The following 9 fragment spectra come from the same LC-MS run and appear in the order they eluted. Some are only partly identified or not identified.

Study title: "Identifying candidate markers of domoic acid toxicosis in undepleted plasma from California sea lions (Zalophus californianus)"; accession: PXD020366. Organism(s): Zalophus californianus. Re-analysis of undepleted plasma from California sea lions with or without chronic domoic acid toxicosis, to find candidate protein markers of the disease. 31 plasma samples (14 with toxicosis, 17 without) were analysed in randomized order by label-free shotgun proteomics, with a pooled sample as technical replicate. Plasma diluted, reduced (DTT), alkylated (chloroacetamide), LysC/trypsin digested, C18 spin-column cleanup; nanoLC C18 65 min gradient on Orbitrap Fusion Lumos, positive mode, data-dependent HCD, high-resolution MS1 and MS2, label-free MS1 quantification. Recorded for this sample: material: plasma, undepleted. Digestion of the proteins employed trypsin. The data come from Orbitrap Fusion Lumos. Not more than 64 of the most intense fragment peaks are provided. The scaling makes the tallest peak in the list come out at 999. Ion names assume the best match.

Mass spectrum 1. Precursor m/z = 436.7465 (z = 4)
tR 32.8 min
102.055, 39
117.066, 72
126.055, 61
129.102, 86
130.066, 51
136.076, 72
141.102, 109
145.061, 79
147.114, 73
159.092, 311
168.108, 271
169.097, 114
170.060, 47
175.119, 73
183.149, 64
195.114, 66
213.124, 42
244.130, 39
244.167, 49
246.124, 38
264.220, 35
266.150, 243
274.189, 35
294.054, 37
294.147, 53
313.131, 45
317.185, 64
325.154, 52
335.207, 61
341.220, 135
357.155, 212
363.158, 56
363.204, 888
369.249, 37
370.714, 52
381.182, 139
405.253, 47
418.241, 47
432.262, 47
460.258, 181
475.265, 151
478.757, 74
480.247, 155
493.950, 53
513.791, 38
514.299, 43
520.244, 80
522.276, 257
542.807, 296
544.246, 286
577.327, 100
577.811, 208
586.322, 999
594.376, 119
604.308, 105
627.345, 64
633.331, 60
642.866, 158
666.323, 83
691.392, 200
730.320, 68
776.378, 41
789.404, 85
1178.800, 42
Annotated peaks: {"y1 +K": 147.114, "y2 +P": 244.167, "y3 +P": 341.220, "y5 +PR": 594.376, "y9 2+": 514.299, "y10 2+ +G": 542.807, "y11 2+ +S": 586.322, "y12 2+ +I": 642.866, "y13 2+ +P": 691.392, "b2 +PA": 169.097, "b3 +P": 266.150, "b4 +P": 363.204, "b5 +P": 460.258, "y1-H2O": 129.102, "y11-NH3 2+": 577.811, "a2": 141.102, "a4": 335.207, "a5": 432.262, "int SG-CO": 117.066, "int SG": 145.061, "int PP": 195.114, "int PPPI": 405.253, "Y immonium": 136.076}
Peptide: PAPPPISGGGYRPRPPK
Confidence in the match: 0.99
Runners-up: n/a
Source protein: Fibrinogen beta chain (FGB, A0A6J2DE39)
Position in protein: 54-70
Protein's organism: Zalophus californianus

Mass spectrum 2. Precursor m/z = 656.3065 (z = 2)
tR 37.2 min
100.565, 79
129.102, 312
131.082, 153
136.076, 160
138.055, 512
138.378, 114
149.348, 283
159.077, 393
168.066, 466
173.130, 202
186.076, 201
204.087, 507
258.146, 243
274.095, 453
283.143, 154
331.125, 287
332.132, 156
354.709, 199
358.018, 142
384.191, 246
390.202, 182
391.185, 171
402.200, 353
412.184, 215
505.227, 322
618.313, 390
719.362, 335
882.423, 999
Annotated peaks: {"y3 +NEK": 390.202, "y4 +N[Deamidated]": 505.227, "y5 +L": 618.313, "y6 +T": 719.362, "y7 +Y": 882.423, "b2 +TG": 159.077, "b4 +DG": 331.125, "y1-H2O": 129.102, "y2-H2O": 258.146, "b5-H2O": 412.184, "a2": 131.082, "Y immonium": 136.076}
Peptide: TGDGVYTLN[Deamidated]NEK
Confidence in the match: 0.55
Runners-up: TGDGVYTLNN[Deamidated]EK 0.45
Localization is not certain.
Source protein: Haptoglobin (LOC113935937, A0A6J2EZV6)
Position in protein: 108-119
Protein's organism: Zalophus californianus

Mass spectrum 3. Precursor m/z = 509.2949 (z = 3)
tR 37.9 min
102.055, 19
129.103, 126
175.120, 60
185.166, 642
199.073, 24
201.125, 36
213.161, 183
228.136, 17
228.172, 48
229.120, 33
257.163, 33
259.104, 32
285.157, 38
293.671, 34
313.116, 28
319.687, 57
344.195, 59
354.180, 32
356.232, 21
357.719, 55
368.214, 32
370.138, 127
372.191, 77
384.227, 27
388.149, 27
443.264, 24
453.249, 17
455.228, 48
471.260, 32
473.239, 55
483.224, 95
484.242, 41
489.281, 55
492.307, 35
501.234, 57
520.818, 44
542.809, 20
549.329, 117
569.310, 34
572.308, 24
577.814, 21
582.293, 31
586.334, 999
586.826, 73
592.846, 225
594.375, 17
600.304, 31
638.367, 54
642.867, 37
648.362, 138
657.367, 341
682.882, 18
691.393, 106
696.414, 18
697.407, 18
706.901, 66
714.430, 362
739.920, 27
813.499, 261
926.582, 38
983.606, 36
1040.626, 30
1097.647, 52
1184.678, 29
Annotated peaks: {"y8": 926.582, "y9 +N": 1040.626, "y9 2+": 520.818, "y10 +G": 1097.647, "y10 2+": 549.329, "y11 +S": 1184.678, "y11 2+": 592.846, "y13 2+ +DL": 706.901, "b2 +LD": 229.120, "b6": 600.304, "y1-H2O": 129.103, "b6-H2O": 582.293, "a2": 201.125, "a6": 572.308}
Peptide: LDLSGNTIQAIPRK
Confidence in the match: 0.40
Runners-up: n/a

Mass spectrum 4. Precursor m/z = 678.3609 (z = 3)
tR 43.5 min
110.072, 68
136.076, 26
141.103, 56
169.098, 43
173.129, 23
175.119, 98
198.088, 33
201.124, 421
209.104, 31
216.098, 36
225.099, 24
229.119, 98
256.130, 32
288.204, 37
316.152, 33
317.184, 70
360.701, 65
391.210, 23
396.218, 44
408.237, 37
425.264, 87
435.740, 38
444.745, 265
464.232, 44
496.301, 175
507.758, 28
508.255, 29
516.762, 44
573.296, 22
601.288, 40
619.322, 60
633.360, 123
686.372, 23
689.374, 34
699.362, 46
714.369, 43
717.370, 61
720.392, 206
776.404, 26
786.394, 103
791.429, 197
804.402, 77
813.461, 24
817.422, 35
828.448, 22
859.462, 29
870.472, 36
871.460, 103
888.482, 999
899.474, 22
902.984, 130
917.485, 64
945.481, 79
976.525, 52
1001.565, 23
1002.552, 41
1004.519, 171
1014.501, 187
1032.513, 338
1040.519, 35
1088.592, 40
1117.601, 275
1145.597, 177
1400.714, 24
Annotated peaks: {"y1 +R": 175.119, "y2 +L": 288.204, "y3 +H": 425.264, "y4 +A": 496.301, "y5 +H": 633.360, "y5 2+": 317.184, "y6 +S": 720.392, "y6 2+": 360.701, "y7 +A": 791.429, "y7 2+": 396.218, "y8 +P": 888.482, "y8 2+": 444.745, "y9 +L": 1001.565, "y10 +S": 1088.592, "y15 2+": 859.462, "y16 2+ +S": 902.984, "b2 +DL": 229.119, "b3 +S": 316.152, "b5 +FR": 619.322, "b7 +PT": 817.422, "b8 +Q": 945.481, "b9 +S": 1032.513, "b9 2+": 516.762, "b10 +L": 1145.597, "b13 +PAS": 1400.714, "y3-NH3": 408.237, "y8-H2O": 870.472, "y8-NH3": 871.460, "y8-H2O 2+": 435.740, "b9-H2O": 1014.501, "b9-H2O 2+": 507.758, "a2": 201.124, "a8": 917.485, "a9": 1004.519, "a10": 1117.601, "int PA-CO": 141.103, "int PA": 169.098, "int QS-H2O": 198.088, "int HA": 209.104, "int QS": 216.098, "int SH": 225.099, "int PAS": 256.130, "int SFR": 391.210, "int PASHAH": 601.288, "H immonium": 110.072, "b9-H2O 2+ iso1": 508.255}
Peptide: DLSFRPTQSLPASHAHLR
Confidence in the match: 0.99
Runners-up: n/a
Source protein: Alpha-2-macroglobulin (LOC113922167, A0A6J2D0A8)
Position in protein: 569-586
Protein's organism: Zalophus californianus
Specificity: one end was not made by the enzyme

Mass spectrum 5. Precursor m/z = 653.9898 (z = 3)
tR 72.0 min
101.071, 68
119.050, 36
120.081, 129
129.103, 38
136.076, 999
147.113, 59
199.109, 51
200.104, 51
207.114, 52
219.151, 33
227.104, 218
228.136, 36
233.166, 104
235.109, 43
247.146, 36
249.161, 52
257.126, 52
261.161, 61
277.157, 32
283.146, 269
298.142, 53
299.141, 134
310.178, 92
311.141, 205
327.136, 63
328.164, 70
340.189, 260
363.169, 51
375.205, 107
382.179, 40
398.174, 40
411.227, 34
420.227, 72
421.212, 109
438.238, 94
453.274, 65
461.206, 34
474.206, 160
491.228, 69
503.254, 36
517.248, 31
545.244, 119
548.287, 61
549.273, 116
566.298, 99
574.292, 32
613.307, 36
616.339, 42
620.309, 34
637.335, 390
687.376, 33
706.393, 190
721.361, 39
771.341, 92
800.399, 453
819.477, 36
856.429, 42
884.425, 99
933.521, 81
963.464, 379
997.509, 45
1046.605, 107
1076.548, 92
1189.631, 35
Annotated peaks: {"y1 +K": 147.113, "y2 +Y": 310.178, "y3 +Q": 438.238, "y4 +Q": 566.298, "y5 +A": 637.335, "y6 +Y": 800.399, "y7 +Y": 963.464, "y8 +L": 1076.548, "y9 +L": 1189.631, "b2 +YF": 311.141, "b3 +Y": 474.206, "b4 +A": 545.244, "b6 +PE": 771.341, "b7 +L": 884.425, "b8 +L": 997.509, "y1-H2O": 129.103, "y3-H2O": 420.227, "y3-NH3": 421.212, "y4-H2O": 548.287, "y4-NH3": 549.273, "y5-NH3": 620.309, "a2": 283.146, "a4": 517.248, "a7": 856.429, "int PE-CO": 199.109, "int AQ": 200.104, "int YA-CO": 207.114, "int PE": 227.104, "int YA": 235.109, "int LY-CO": 249.161, "int QQ": 257.126, "int LY": 277.157, "int APE": 298.142, "int YY-CO": 299.141, "int YY": 327.136, "int AQQ": 328.164, "int PEL": 340.189, "int YAQ": 363.169, "int FYA": 382.179, "int YYA": 398.174, "int APEL": 411.227, "int PELL": 453.274, "int YAPE": 461.206, "int YAQQ": 491.228, "int PELLY": 616.339, "Q immonium": 101.071, "F immonium": 120.081, "Y immonium": 136.076}
Peptide: YFYAPELLYYAQQYK
Confidence in the match: 0.99
Runners-up: n/a
Source protein: Albumin (ALB, A0A6J2DJK1)
Position in protein: 172-186
Protein's organism: Zalophus californianus
Specificity: one end was not made by the enzyme

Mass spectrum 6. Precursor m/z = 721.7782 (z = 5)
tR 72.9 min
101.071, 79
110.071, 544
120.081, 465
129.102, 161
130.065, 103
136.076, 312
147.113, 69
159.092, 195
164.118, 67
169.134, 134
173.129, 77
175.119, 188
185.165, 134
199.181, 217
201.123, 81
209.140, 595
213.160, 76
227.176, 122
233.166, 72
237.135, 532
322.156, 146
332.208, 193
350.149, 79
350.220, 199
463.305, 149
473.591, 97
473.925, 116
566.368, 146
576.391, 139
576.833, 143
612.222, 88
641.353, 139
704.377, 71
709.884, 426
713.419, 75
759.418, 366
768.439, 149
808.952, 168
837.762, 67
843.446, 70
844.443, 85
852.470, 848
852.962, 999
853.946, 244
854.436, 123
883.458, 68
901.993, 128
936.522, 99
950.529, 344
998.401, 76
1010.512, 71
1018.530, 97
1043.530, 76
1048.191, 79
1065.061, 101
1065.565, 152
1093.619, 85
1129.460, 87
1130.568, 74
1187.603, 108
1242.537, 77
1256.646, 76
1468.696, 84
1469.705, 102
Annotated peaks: {"y1 +R": 175.119, "y6": 768.439, "y7 +D": 883.458, "y9 2+ +IR": 576.833, "y10 2+ +E": 641.353, "y11 2+ +H": 709.884, "y11 3+": 473.591, "y12 2+ +V": 759.418, "y13 2+ +V": 808.952, "y14 2+ +S": 852.470, "y15 2+ +V": 901.993, "y16 2+ +P": 950.529, "y19 2+ +GGD": 1065.061, "y21 2+ +NM": 1187.603, "y22 3+ +H": 837.762, "b2 +HV": 237.135, "b3 +I": 350.220, "b4 +I": 463.305, "b5 +L": 576.391, "b10": 1093.619, "b3-H2O": 332.208, "a2": 209.140, "int VI-CO": 185.165, "int II-CO": 199.181, "int VI": 213.160, "int II": 227.176, "H immonium": 110.071, "F immonium": 120.081, "Y immonium": 136.076, "y11 3+ iso1": 473.925, "y19 2+ iso1": 1065.565}
Peptide: HVIILMTDGLHNMGGDPVSVVHEIRDFLYIGR isolated at M+1
Confidence in the match: 0.99
Runners-up: n/a
Source protein: Complement factor B (CFB, A0A6J2DV32)
Position in protein: 382-413
Protein's organism: Zalophus californianus

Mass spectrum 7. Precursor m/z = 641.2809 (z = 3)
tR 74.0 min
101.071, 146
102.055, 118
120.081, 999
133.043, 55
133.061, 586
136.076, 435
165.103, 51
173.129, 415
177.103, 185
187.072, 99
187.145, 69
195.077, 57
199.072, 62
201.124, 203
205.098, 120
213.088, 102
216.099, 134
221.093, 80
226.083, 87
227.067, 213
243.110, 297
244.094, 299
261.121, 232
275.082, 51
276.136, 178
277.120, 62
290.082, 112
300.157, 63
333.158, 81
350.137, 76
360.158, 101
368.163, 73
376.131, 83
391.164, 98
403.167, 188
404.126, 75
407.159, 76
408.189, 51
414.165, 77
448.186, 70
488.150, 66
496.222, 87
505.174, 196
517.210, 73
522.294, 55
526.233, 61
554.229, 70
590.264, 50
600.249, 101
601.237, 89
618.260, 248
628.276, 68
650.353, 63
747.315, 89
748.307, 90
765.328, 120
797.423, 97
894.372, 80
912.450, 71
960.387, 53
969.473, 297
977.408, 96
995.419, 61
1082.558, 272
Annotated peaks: {"y1 +N": 133.061, "y2 +Q": 261.121, "y3 +F": 408.189, "y5 +YG": 628.276, "b2 +TN": 216.099, "b3 +C[Carbamidomethyl]": 376.131, "b4 +E": 505.174, "b5 +L": 618.260, "b6 +F": 765.328, "b7 +E": 894.372, "b8 +T": 995.419, "y2-H2O": 243.110, "y2-NH3": 244.094, "y3-NH3": 391.164, "y4-NH3": 448.186, "b2-NH3": 199.072, "b4-NH3": 488.150, "b5-H2O": 600.249, "b5-NH3": 601.237, "b6-H2O": 747.315, "b6-NH3": 748.307, "b8-H2O": 977.408, "a5": 590.264, "int GF-CO": 177.103, "int GE": 187.072, "int GF": 205.098, "int YG": 221.093, "int NC[Carbamidomethyl]": 275.082, "int FQ": 276.136, "int FE": 277.120, "int C[Carbamidomethyl]E": 290.082, "int LGE": 300.157, "int GFQ": 333.158, "int GEY": 350.137, "int YGF": 368.163, "int C[Carbamidomethyl]EL": 403.167, "int NC[Carbamidomethyl]E": 404.126, "int GEYG": 407.159, "int YGFQ": 496.222, "int NC[Carbamidomethyl]EL": 517.210, "Q immonium": 101.071, "E immonium": 102.055, "F immonium": 120.081, "C(cam) immonium": 133.043, "Y immonium": 136.076}
Peptide: TNC[Carbamidomethyl]ELFETLGEYGFQN
Confidence in the match: 0.99
Runners-up: n/a
Source protein: Albumin (ALB, A0A6J2DJK1)
Position in protein: 414-429
Protein's organism: Zalophus californianus
Specificity: one end was not made by the enzyme

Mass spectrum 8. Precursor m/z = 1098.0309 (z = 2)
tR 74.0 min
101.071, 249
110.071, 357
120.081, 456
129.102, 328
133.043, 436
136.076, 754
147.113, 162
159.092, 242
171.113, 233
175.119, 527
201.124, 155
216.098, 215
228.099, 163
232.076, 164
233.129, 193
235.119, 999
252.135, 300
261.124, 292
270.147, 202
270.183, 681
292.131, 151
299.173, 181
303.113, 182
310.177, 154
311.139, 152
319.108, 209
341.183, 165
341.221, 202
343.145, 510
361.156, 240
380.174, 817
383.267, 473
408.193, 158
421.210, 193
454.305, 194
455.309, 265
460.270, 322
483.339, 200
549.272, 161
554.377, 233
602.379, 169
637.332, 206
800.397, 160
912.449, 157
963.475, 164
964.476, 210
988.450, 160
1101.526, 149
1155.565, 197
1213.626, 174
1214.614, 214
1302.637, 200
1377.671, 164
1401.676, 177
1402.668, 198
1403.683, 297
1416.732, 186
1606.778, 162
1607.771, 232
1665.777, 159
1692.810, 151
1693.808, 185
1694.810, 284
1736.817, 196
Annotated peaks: nothing assigned
Peptide: unknown

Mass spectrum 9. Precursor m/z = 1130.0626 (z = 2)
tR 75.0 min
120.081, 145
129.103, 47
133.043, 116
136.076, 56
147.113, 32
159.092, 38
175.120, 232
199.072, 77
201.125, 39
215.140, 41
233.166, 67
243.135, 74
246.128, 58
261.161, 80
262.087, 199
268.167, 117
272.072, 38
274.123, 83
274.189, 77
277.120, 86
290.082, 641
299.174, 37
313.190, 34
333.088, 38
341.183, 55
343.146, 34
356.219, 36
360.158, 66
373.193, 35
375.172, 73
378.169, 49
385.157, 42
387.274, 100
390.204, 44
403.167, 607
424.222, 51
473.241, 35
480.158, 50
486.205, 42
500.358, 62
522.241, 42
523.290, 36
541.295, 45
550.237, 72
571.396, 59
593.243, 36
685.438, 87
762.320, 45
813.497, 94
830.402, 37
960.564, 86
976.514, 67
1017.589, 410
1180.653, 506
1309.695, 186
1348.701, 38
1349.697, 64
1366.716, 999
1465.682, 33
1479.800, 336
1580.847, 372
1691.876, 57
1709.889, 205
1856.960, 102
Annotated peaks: {"y1 +R": 175.120, "y2 +V": 274.189, "y3 +L": 387.274, "y4 +L": 500.358, "y5 +A": 571.396, "y6 +N": 685.438, "y7 +Q": 813.497, "y8 +F": 960.564, "y9 +G": 1017.589, "y10 +Y": 1180.653, "y11 +E": 1309.695, "y12 +G": 1366.716, "y13 +L": 1479.800, "y14 +T": 1580.847, "y15 +E": 1709.889, "y16 +F": 1856.960, "b2 +C[Carbamidomethyl]E": 290.082, "b3 +L": 403.167, "b4 +F": 550.237, "y12-H2O": 1348.701, "y12-NH3": 1349.697, "y15-H2O": 1691.876, "y17-H2O 2+": 976.514, "b2-H2O": 272.072, "b3-H2O": 385.157, "b6-H2O": 762.320, "a1": 133.043, "a2": 262.087, "a3": 375.172, "a4": 522.241, "int TL": 215.140, "int LF-CO": 233.166, "int EL": 243.135, "int LF": 261.161, "int FE": 277.120, "int NAL": 299.174, "int FET-H2O": 360.158, "int FET": 378.169, "int ELF": 390.204, "F immonium": 120.081, "Y immonium": 136.076}
Peptide: C[Carbamidomethyl]ELFETLGEYGFQNALLVR
Confidence in the match: 0.99
Runners-up: n/a
Source protein: Albumin (ALB, A0A6J2DJK1)
Position in protein: 416-434
Protein's organism: Zalophus californianus
Specificity: one end was not made by the enzyme